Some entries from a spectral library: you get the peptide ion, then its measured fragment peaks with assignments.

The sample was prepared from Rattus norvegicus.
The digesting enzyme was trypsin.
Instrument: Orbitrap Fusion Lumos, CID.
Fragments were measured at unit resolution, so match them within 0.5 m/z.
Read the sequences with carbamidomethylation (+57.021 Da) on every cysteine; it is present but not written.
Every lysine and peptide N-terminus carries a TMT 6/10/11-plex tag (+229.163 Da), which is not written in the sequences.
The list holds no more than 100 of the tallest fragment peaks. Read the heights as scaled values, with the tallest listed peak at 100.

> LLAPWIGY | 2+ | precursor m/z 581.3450
1) 490.79   100
2) 462.26   99
3) 531.74   59
4) 810.50   51 = b5
5) 923.59   42 = b6
6) 572.36   37 = precursor-H2O++
7) 527.34   30 = b3
8) 635.28   27 = y5
9) 536.76   25
10) 980.63   16 = b7
11) 1062.62   16
12) 563.25   15
13) 496.24   15
14) 352.20   13 = y3
15) 239.14   13 = y2
16) 405.75   10
17) 448.27   10
18) 543.25   9
19) 545.84   8
20) 567.28   7
21) 706.30   7 = y6
22) 619.33   7
23) 618.38   7
24) 498.82   7
25) 524.87   7
26) 522.96   6
27) 456.27   6 = b2
28) 544.27   5
29) 515.68   5
30) 478.27   5
31) 431.20   5
32) 553.40   5
33) 731.48   5
34) 564.28   4
35) 489.28   4
36) 182.11   4 = y1
37) 558.38   4
38) 376.25   4
39) 1061.71   4
40) 473.29   4
41) 538.07   3
42) 468.10   3
43) 557.48   3
44) 516.94   3
45) 480.39   3
46) 570.07   3
47) 403.64   3
48) 636.23   3 = y5 isotope
49) 434.57   3
50) 569.20   3
51) 561.10   3
52) 571.11   3
53) 487.32   3
54) 482.10   3
55) 552.62   3
56) 433.39   3
57) 649.45   3
58) 566.54   3
59) 784.53   3
60) 672.36   2
61) 542.40   2
62) 574.77   2
63) 811.47   2 = b5 isotope
64) 867.48   2
65) 513.05   2
66) 624.50   2 = b4
67) 510.22   2
68) 492.13   2
69) 545.16   2
70) 797.44   2
71) 788.25   2
72) 458.54   2
73) 454.14   2
74) 495.47   2
75) 573.61   2
76) 611.25   2
77) 378.10   2
78) 497.13   2
79) 471.19   2
80) 474.40   2
81) 650.14   2
82) 560.08   2
83) 729.37   2
84) 671.31   2
85) 521.23   2
86) 466.27   2
87) 526.28   2
88) 450.28   2
89) 610.36   2
90) 459.47   2
91) 413.18   2
92) 565.53   2
93) 736.49   2
94) 193.06   2
95) 575.63   2
96) 535.38   2
97) 617.49   2
98) 524.14   2
99) 996.47   2
100) 518.13   2
How sure: 99%

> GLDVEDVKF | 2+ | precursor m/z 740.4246
1) 622.40   100 = y3
2) 858.40   99 = b6
3) 515.34   87 = b3
4) 965.55   72 = y6
5) 657.92   65 = b8++
6) 1321.74   52
7) 731.50   25 = precursor-H2O++
8) 666.87   24
9) 523.29   21 = y2
10) 866.52   18 = y5
11) 957.48   17 = b7
12) 1322.70   17
13) 722.39   17
14) 614.36   15 = b4
15) 1080.62   14 = y7
16) 1250.66   12
17) 728.40   12
18) 719.49   11 = y4-H2O
19) 704.85   11
20) 1158.58   9
21) 230.24   9
22) 643.81   8
23) 1304.71   7
24) 682.21   7
25) 708.46   7
26) 715.34   7
27) 859.42   7 = b6 isotope
28) 691.92   7
29) 661.55   7
30) 690.31   7
31) 651.20   7
32) 400.23   7 = b2
33) 489.29   6
34) 322.15   6
35) 287.15   6 = b1
36) 966.41   6 = y6 isotope
37) 726.34   6
38) 710.34   5
39) 923.35   5
40) 800.45   5
41) 712.48   5
42) 720.36   5
43) 376.29   5
44) 717.29   5
45) 457.12   5
46) 729.45   4
47) 372.23   4 = a2
48) 671.89   4
49) 572.36   4
50) 494.91   4
51) 1323.81   4
52) 652.36   4
53) 1156.63   4
54) 649.79   4
55) 714.63   4
56) 1183.55   4
57) 908.76   4
58) 695.90   4
59) 678.54   4
60) 700.04   4
61) 811.14   4
62) 386.23   4
63) 713.62   3
64) 727.44   3
65) 623.45   3 = y3 isotope
66) 724.55   3
67) 505.87   3
68) 621.69   3
69) 1063.65   3
70) 974.44   3
71) 730.57   3
72) 613.45   3
73) 590.33   3
74) 988.39   3
75) 627.25   3
76) 790.35   3
77) 851.40   3
78) 871.37   3
79) 705.56   3
80) 443.27   3
81) 696.90   3
82) 658.98   3
83) 894.05   3
84) 625.63   3
85) 588.33   3
86) 1201.43   3
87) 545.04   3
88) 914.09   3
89) 418.21   3
90) 937.11   3
91) 723.54   3
92) 672.86   3
93) 591.31   3
94) 578.92   3
95) 760.38   3
96) 958.48   3 = b7 isotope
97) 761.59   3
98) 909.73   3
99) 610.11   3
100) 654.80   3
How sure: 99%

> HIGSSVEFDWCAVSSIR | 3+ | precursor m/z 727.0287
1) 709.39   100
2) 859.52   34 = b13++
3) 903.13   27 = b14++
4) 810.26   25 = b6 or b12++
5) 470.35   17 = b7++
6) 711.37   14 = b5
7) 691.55   13
8) 715.23   13
9) 601.48   13 = b9++
10) 462.28   13 = y4
11) 375.29   11 = y3
12) 774.83   11 = b11++
13) 694.65   10 = b10++
14) 978.33   9 = y8
15) 994.39   9 = b16-H2O++ or b16-NH3++
16) 894.37   9 = b14-H2O++ or b14-NH3++
17) 792.42   9 = y7
18) 1093.54   9 = y9
19) 561.04   8 = y5
20) 632.24   8 = y6
21) 655.28   8
22) 946.69   8
23) 396.69   8
24) 661.59   7
25) 400.97   6
26) 637.08   6
27) 629.05   6
28) 721.28   6
29) 586.18   5
30) 309.14   5
31) 699.48   5
32) 441.55   5
33) 543.97   4
34) 844.63   4
35) 475.33   4
36) 764.92   4
37) 688.39   4
38) 689.40   4
39) 463.06   4
40) 633.22   4 = y6 isotope
41) 614.93   4
42) 639.14   4
43) 513.50   4
44) 710.26   4
45) 845.43   4
46) 602.26   4
47) 838.69   4
48) 692.36   4
49) 387.19   4
50) 801.10   4
51) 529.84   3
52) 948.02   3
53) 681.44   3
54) 745.31   3
55) 338.09   3
56) 685.98   3
57) 559.57   3
58) 939.50   3 = b7
59) 620.69   3
60) 779.06   3
61) 641.28   3
62) 535.06   3
63) 653.26   3
64) 703.12   3
65) 705.68   3
66) 587.22   3
67) 281.10   3
68) 593.38   3
69) 652.11   3
70) 1003.03   3
71) 627.19   3
72) 1094.65   3 = y9 isotope
73) 501.27   3
74) 555.30   3
75) 647.07   3
76) 1370.54   3
77) 473.20   3
78) 544.97   3
79) 673.41   3
80) 1240.46   3 = y10
81) 469.08   2
82) 371.04   2
83) 635.44   2
84) 579.33   2
85) 456.22   2
86) 477.29   2
87) 584.31   2
88) 614.16   2
89) 656.24   2
90) 648.82   2
91) 840.52   2
92) 979.42   2 = y8 isotope
93) 659.03   2
94) 1086.60   2 = b8
95) 854.36   2
96) 399.29   2
97) 713.49   2
98) 683.41   2
99) 814.39   2
100) 910.59   2
How sure: 99%